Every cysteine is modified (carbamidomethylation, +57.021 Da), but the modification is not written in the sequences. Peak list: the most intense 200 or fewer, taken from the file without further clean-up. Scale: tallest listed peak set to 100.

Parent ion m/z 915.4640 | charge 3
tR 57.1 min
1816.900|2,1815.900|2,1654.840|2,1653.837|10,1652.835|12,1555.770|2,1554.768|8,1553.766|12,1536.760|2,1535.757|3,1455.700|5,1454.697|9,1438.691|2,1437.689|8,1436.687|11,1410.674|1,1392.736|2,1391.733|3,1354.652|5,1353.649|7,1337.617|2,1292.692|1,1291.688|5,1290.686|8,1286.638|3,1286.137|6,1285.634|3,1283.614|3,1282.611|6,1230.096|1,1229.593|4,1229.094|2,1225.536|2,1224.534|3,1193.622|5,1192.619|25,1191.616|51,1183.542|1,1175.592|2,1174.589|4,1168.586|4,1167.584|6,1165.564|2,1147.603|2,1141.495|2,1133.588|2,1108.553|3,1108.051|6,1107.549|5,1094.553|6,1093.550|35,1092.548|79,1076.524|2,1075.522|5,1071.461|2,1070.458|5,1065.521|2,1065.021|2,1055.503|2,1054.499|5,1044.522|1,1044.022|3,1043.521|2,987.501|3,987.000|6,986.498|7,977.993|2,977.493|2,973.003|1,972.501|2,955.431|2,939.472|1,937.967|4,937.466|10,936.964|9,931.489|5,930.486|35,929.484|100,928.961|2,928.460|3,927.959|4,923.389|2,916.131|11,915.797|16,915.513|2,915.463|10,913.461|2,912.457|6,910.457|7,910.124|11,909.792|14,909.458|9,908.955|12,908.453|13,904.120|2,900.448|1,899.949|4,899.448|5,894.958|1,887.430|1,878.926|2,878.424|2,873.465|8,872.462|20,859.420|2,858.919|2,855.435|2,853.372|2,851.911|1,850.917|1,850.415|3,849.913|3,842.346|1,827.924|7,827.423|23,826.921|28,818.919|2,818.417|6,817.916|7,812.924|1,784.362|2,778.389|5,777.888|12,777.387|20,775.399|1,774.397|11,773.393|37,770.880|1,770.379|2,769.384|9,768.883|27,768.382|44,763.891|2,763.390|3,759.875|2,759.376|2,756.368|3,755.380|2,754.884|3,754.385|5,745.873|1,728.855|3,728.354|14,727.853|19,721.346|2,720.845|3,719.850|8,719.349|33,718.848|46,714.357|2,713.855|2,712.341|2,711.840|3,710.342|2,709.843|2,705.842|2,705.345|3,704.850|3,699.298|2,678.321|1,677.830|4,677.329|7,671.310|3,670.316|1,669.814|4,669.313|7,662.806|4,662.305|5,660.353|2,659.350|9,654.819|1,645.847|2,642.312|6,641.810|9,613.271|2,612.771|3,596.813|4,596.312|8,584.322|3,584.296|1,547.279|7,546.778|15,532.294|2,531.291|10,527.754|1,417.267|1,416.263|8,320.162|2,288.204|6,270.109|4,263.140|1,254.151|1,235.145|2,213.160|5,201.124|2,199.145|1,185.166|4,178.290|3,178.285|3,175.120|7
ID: VLFSHPGSNDLDATVVYGVNQDQLR
Confidence in the match: 99%
Molecular formula: C120H186N34O40; Calculated monoisotopic mass: 2743.3566 Da; Precursor error: +5.0 ppm; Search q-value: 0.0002; Protein's organism: Escherichia coli; Order taken from the database: V1-L2, F3-H5, P6-N9
Fragment ions:
m/z 175.120: y1+
m/z 185.166: a2+
m/z 199.145: internal VV
m/z 201.124: internal TV
m/z 213.160: b2+
m/z 235.145: internal VY-CO
m/z 263.140: internal VY
m/z 288.204: y2+
m/z 320.162: internal VYG
m/z 416.263: y3+
m/z 417.267: y3+ 13C
m/z 527.754: b10++
m/z 531.291: y4+
m/z 532.294: y4+ 13C
m/z 546.778: y9++
m/z 547.279: y9++ 13C
m/z 584.296: b11++
m/z 584.322: b5+
m/z 596.312: y10++
m/z 596.813: y10++ 13C
m/z 641.810: b12++
m/z 642.312: b12++ 13C
m/z 645.847: y11++
m/z 659.350: y5+
m/z 660.353: y5+ 13C
m/z 677.329: b13++
m/z 677.830: b13++ 13C
m/z 718.848: b14-H2O++
m/z 719.349: b14-H2O++ 13C
m/z 719.850: b14-H2O++ 13C2
m/z 727.853: b14++
m/z 728.354: b14++ 13C
m/z 728.855: b14++ 13C2
m/z 756.368: y6-NH3+
m/z 768.382: b15-H2O++
m/z 768.883: b15-H2O++ 13C
m/z 769.384: b15-H2O++ 13C2
m/z 773.393: y6+
m/z 774.397: y6+ 13C
m/z 775.399: y6+ 13C2
m/z 777.387: b15++
m/z 777.888: b15++ 13C
m/z 778.389: b15++ 13C2
m/z 817.916: b16-H2O++
m/z 818.417: b16-H2O++ 13C
m/z 818.919: b16-H2O++ 13C2
m/z 826.921: b16++
m/z 827.423: b16++ 13C
m/z 827.924: b16++ 13C2
m/z 855.435: y7-NH3+
m/z 872.462: y7+
m/z 873.465: y7+ 13C
m/z 899.448: b17-H2O++
m/z 899.949: b17-H2O++ 13C
m/z 900.448: b17-H2O++ 13C2
m/z 908.453: b17++
m/z 908.955: b17++ 13C
m/z 909.458: b17++ 13C2
m/z 912.457: y8-NH3+
m/z 913.461: y8-NH3+ 13C
m/z 915.463: parent+++
m/z 915.797: parent+++ 13C
m/z 916.131: parent+++ 13C2
m/z 927.959: b18-H2O++
m/z 928.460: b18-H2O++ 13C
m/z 928.961: b18-H2O++ 13C2
m/z 929.484: y8+
m/z 930.486: y8+ 13C
m/z 931.489: y8+ 13C2
m/z 936.964: b18++
m/z 937.466: b18++ 13C
m/z 937.967: b18++ 13C2
m/z 939.472: b9+
m/z 977.493: b19-H2O++
m/z 977.993: b19-NH3++
m/z 986.498: b19++
m/z 987.000: b19++ 13C
m/z 987.501: b19++ 13C2
m/z 1043.521: b20++
m/z 1044.022: b20++ 13C
m/z 1044.522: b20++ 13C2
m/z 1054.499: b10+
m/z 1055.503: b10+ 13C
m/z 1075.522: y9-NH3+
m/z 1076.524: y9-NH3+ 13C
m/z 1092.548: y9+
m/z 1093.550: y9+ 13C
m/z 1094.553: y9+ 13C2
m/z 1107.549: b21++
m/z 1108.051: b21++ 13C
m/z 1108.553: b21++ 13C2
m/z 1167.584: b11+
m/z 1168.586: b11+ 13C
m/z 1174.589: y10-NH3+
m/z 1175.592: y10-NH3+ 13C
m/z 1191.616: y10+
m/z 1192.619: y10+ 13C
m/z 1193.622: y10+ 13C2
m/z 1229.094: b23++
m/z 1229.593: b23++ 13C
m/z 1230.096: b23++ 13C2
m/z 1282.611: b12+
m/z 1283.614: b12+ 13C
m/z 1285.634: b24++
m/z 1286.137: b24++ 13C
m/z 1286.638: b24++ 13C2
m/z 1290.686: y11+
m/z 1291.688: y11+ 13C
m/z 1292.692: y11+ 13C2
m/z 1353.649: b13+
m/z 1354.652: b13+ 13C
m/z 1391.733: y12+
m/z 1392.736: y12+ 13C
m/z 1436.687: b14-H2O+
m/z 1437.689: b14-H2O+ 13C
m/z 1438.691: b14-H2O+ 13C2
m/z 1454.697: b14+
m/z 1455.700: b14+ 13C
m/z 1535.757: b15-H2O+
m/z 1536.760: b15-H2O+ 13C
m/z 1553.766: b15+
m/z 1554.768: b15+ 13C
m/z 1555.770: b15+ 13C2
m/z 1652.835: b16+
m/z 1653.837: b16+ 13C
m/z 1654.840: b16+ 13C2
m/z 1815.900: b17+
m/z 1816.900: b17+ 13C

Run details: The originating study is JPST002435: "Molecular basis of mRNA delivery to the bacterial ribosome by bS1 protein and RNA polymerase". The biological source of the sample is Escherichia coli. The sample: fraction: peptide SEC fraction 7. Proteins were digested with trypsin. Mass spectrometer Orbitrap Fusion Lumos, fragmentation HCD.